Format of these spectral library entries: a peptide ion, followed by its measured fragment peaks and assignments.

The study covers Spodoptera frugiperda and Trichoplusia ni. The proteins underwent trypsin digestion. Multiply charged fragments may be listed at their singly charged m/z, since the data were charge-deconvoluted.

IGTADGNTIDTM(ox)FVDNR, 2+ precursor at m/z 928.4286
110.072 4
120.081 3 F immonium
129.103 6
145.097 4
147.112 4
159.077 8
171.113 15 b2
173.092 5
175.119 16 y1
183.113 5
184.072 4
184.108 3
195.113 5
197.129 5
201.123 3
212.066 4
212.103 13
226.155 5
227.139 3
228.135 4
229.094 9
244.166 7 a3
254.150 13 b3-H2O
266.150 26
272.134 7 y2-NH3
272.161 15 b3
288.119 4 int(TAD)
289.162 70 y2
297.191 7
309.118 5
325.187 10 b4-H2O
326.146 6
327.129 7
341.180 3
345.140 9 int(GTAD)
357.135 10
370.134 5
383.148 8
385.130 4
394.208 3
404.189 20 y3
411.144 4
427.181 3
438.192 5
440.216 6 b5-H2O
454.230 6
459.185 4
466.188 10
483.213 6
484.199 10
492.204 5
496.251 4
499.191 4
503.258 10 y4
509.229 10
510.215 11
513.279 39
553.219 25
554.241 4
563.207 4
581.215 51
599.232 5
607.229 14
610.232 4
625.241 6
650.327 16 y5
669.275 4
682.259 4
694.313 3
695.304 5
707.347 4
710.257 21
712.325 4 b8-H2O
719.374 7
733.367 8 y6-CH4SO
736.263 4
797.356 5 y6
816.384 3
834.411 26 y7-CH4SO
841.360 3
898.410 16 y7
909.517 32
949.436 41 y8-CH4SO
995.421 4 y8-H2O
1013.435 29 y8
1038.563 6
1062.522 23 y9-CH4SO
1126.519 15 y9
1163.570 24 y10-CH4SO
1227.577 7 y10
1228.564 3
1277.619 8 y11-CH4SO
1334.632 21 y12-CH4SO
1341.619 3 y11
1362.742 38
1398.636 8 y12
1432.646 3
1449.665 16 y13-CH4SO
1530.824 14
1627.881 100
Assignment confidence: 0.99